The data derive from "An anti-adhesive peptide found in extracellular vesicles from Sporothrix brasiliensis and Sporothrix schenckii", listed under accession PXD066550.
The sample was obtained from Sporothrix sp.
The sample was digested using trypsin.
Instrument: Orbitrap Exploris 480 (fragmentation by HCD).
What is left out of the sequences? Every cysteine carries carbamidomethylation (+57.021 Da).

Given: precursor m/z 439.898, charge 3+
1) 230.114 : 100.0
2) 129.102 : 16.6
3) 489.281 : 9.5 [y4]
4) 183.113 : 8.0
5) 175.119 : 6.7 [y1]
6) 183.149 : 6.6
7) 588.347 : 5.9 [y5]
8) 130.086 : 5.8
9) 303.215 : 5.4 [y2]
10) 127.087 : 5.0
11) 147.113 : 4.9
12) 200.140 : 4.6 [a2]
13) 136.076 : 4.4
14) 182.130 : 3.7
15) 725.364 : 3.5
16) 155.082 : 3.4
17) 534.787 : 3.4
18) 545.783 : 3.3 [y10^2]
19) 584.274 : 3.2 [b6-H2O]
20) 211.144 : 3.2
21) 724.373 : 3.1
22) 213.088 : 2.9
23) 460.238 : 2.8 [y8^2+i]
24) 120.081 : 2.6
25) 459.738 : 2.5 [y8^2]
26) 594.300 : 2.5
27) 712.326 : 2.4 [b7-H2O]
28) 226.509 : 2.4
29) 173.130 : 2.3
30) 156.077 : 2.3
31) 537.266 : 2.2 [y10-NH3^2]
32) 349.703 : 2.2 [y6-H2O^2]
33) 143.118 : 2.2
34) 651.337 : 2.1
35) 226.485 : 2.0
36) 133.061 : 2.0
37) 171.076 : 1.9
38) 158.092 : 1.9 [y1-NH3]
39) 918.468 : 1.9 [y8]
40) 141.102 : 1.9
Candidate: QVATSDQVGEKR
Certainty: 0.99
Next best: n/a
Formula: C53H92N18O21
Theoretical neutral mass: 1316.6684 Da
Intensity explained: 22%
Order not shown by the fragments: Q1-V2, A3-T4, S5-Q7, G9-E10